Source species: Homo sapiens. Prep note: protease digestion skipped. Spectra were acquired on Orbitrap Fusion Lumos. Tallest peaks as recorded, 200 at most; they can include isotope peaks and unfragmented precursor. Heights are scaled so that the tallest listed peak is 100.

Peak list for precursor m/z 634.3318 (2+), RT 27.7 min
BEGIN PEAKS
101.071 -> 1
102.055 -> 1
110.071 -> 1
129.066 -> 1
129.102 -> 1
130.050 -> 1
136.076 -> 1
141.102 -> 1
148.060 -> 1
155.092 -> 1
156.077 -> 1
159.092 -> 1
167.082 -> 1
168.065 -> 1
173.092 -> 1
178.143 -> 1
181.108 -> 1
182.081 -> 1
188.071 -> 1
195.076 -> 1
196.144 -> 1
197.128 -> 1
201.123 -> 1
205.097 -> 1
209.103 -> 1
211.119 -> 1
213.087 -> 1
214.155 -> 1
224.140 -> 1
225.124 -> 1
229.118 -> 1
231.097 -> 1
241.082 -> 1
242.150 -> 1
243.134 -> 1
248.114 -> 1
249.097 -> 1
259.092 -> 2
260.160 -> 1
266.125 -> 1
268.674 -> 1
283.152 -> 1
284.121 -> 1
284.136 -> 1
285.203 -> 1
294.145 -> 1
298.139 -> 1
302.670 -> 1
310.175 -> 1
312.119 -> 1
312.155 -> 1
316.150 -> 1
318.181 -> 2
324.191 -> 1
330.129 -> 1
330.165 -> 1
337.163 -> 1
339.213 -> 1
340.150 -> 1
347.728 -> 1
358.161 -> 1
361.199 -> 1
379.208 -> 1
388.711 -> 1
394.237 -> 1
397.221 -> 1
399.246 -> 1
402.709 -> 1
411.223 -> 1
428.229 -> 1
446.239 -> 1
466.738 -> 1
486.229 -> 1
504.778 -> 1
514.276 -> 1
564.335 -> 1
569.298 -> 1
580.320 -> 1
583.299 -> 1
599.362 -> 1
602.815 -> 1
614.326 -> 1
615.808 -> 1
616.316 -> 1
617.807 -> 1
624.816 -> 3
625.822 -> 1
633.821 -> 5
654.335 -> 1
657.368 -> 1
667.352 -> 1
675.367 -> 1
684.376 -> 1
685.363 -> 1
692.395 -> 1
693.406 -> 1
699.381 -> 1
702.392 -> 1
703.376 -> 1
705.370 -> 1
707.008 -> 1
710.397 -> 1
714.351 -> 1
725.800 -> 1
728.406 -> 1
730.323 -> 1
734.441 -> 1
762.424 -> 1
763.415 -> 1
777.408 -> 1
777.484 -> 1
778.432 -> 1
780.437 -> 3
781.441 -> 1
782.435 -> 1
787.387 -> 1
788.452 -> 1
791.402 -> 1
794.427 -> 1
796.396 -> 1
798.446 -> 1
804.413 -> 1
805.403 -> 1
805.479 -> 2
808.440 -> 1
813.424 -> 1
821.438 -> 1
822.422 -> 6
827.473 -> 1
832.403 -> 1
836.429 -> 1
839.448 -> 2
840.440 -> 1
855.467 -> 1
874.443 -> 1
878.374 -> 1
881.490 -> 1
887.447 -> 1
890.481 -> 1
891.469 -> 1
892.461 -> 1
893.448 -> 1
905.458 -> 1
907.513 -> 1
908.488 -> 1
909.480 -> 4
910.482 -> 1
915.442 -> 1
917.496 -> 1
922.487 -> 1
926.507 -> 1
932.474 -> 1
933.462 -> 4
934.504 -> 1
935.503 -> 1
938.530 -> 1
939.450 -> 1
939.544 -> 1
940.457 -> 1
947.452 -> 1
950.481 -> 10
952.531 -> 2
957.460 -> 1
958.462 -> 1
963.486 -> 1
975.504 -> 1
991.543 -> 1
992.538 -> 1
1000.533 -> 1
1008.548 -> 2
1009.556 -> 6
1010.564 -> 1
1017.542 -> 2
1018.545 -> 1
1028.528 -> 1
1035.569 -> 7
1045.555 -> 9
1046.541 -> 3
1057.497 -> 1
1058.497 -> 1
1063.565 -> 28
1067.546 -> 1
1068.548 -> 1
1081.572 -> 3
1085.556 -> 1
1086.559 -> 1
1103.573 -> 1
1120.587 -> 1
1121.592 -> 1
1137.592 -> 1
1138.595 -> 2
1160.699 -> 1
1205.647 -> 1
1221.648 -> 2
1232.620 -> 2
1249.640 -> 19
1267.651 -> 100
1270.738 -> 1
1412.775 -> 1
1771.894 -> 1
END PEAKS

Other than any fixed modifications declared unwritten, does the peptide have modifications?
Nope.

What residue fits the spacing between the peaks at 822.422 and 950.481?
The observed gap, 128.059, agrees with the residue mass of glutamine (Q), 128.059.

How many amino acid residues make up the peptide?
It has 10 residues.

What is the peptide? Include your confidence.
EEARKAHQLW
How sure: almost certain

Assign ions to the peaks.
101.071 imm. Q; 102.055 a1; 110.071 imm. H; 159.092 imm. W; 205.097 y1; 231.097 a2; 241.082 b2-H2O; 259.092 b2; 312.119 b3-H2O; 318.181 y2; 330.129 b3; 337.163 int. AHQ; 379.208 int. HQL; 402.709 b7-H2O 2+; 428.229 y3-H2O; 446.239 y3; 466.738 b8-H2O 2+; 486.229 b4; 583.299 y4; 614.326 b5; 654.335 y5; 657.368 a6; 667.352 b6-H2O; 685.363 b6; 782.435 y6; 794.427 a7; 804.413 b7-H2O; 805.403 b7-NH3; 822.422 b7; 922.487 a8; 932.474 b8-H2O; 933.462 b8-NH3; 938.530 y7; 950.481 b8; 992.538 y8-NH3; 1035.569 a9; 1045.555 b9-H2O; 1046.541 b9-NH3; 1063.565 b9; 1267.651 p
Probably mixed in: EEVESLNRKY, 2+, precursor 633.82. Ions: 182.081 y1; 310.175 y2; 358.161 b3; 580.320 y4; 693.406 y5; 780.437 y6; 909.480 y7; 957.460 b8; 1008.548 y8; 1085.556 b9; 1137.592 y9